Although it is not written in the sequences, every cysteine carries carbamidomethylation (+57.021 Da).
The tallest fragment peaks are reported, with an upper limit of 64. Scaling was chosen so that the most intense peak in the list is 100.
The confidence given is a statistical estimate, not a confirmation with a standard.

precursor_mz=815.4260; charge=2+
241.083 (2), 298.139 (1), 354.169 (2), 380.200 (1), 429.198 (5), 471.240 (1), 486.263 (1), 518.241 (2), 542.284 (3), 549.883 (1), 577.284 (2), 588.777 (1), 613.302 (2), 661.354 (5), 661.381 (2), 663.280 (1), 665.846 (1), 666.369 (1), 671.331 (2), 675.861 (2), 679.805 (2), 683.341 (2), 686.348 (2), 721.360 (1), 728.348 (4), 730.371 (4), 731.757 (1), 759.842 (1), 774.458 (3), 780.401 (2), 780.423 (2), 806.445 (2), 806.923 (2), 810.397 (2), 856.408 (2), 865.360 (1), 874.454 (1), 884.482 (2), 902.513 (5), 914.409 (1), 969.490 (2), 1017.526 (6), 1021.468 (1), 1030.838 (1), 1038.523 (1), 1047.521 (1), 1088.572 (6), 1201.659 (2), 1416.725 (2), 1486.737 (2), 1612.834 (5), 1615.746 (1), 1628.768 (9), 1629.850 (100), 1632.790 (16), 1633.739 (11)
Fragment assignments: 661.354 y_5 | 774.458 y_6 | 902.513 y_7 | 1017.526 y_8 | 1088.572 y_9 | 1201.659 y_10 | 665.846 y_11^2 | 730.371 y_12^2 | 429.198 b_4 | 542.284 b_5 | 728.348 b_7 | 856.408 b_8 | 969.490 b_9 | 721.360 y_12-18^2 | 806.923 precursor-17^2 | 1629.850 precursor
Peptide: AVEELADQLEQTKR
Match confidence: 99%
Other candidates: nothing close
Modified residues: none; Chemical formula: C68H116N20O26; Calculated monoisotopic mass: 1628.8370 Da; Intensity explained: 61%; Bonds covered: 8 of 13; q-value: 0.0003; Measured neutral mass: 1628.837 Da; Termini: one end was not made by the enzyme; Order not fixed by the main ion series: A1-V2, E10-R14

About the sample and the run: Source species: Mus musculus. Sample details: material: bone marrow myeloma cells; treatment: immunoprecipitation with anti-YBX1 antibody; extract: YBX1 immunoprecipitate, in-gel trypsin digest. Enzymatic digestion was performed using trypsin. The fragmentation method was CID, and the measurements were made on Q Exactive HF.